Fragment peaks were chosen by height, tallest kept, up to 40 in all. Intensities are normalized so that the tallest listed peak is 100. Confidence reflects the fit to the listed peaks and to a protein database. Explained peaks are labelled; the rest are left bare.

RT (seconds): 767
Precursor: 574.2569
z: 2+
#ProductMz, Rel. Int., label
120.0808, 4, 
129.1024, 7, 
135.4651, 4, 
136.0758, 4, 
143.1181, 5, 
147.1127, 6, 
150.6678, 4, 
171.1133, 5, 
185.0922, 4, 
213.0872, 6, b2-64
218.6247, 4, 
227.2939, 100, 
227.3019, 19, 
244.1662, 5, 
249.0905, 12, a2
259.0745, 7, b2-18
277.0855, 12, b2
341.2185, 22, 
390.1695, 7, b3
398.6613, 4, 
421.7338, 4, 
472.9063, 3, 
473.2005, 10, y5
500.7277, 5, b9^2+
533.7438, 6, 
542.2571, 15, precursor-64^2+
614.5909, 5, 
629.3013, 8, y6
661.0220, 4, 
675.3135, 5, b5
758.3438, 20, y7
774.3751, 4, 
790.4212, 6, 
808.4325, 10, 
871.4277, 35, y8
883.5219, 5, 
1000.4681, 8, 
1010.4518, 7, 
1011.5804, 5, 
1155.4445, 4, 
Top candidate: M(ox)ELERPGGNE [0.99]
Modified residues: oxidation on M1; Elemental formula: C45H74N14O19S; Mass error: +1.5 ppm; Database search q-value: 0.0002; Termini: one end was not made by the enzyme; Stretches of unproven order: M1-E2, P6-N9

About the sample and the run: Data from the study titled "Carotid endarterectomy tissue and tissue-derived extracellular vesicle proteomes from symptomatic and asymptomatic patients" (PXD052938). The biological material was derived from Homo sapiens. The proteins underwent trypsin digestion. Instrument: Orbitrap Exploris 480; fragmentation: HCD.